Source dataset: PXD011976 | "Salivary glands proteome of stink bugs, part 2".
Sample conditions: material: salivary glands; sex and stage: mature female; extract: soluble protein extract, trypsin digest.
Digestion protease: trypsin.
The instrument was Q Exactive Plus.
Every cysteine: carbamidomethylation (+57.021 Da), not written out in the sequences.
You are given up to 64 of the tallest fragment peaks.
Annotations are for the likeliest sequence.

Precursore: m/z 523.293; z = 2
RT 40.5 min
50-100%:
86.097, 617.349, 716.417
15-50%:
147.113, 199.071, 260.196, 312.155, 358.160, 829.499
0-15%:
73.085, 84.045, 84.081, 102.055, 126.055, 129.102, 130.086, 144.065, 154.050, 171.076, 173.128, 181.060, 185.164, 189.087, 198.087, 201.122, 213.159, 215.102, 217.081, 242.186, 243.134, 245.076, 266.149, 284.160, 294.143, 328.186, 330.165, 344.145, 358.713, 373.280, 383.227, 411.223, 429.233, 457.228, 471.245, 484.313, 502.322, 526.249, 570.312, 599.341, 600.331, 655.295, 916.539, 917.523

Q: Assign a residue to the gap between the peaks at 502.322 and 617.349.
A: That is a gap of 115.027, so it matches aspartate (D) (residue mass 115.027).

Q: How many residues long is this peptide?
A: Residues: 9.

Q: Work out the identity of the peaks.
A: 147.113 [y1], 260.196 [y2], 373.280 [y3], 502.322 [y4], 617.349 [y5], 716.417 [y6], 358.713 [y6^2], 829.499 [y7], 916.539 [y8], 217.081 [b2], 330.165 [b3], 429.233 [b4], 129.102 [y1-H2O], 130.086 [y1-NH3], 242.186 [y2-H2O], 484.313 [y4-H2O], 599.341 [y5-H2O], 199.071 [b2-H2O], 312.155 [b3-H2O], 411.223 [b4-H2O], 526.249 [b5-H2O], 655.295 [b6-H2O], 102.055 [a1], 189.087 [a2], 173.128 [int(SL-CO)], 185.164 [int(LV-CO)], 201.122 [int(SL)], 213.159 [int(LV)], 215.102 [int(VD)], 243.134 [int(EI)], 245.076 [int(DE)], 328.186 [int(LVD)], 344.145 [int(VDE)], 358.160 [int(DEI)], 457.228 [int(LVDE)], 471.245 [int(DEII)], 84.045 [Imm-E-H2O], 84.081 [Imm-K-NH3], 86.097 [Imm-L/I]

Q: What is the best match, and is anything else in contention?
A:
- ESLVDEIIK: very strong, 99%

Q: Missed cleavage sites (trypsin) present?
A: Missed sites: 0.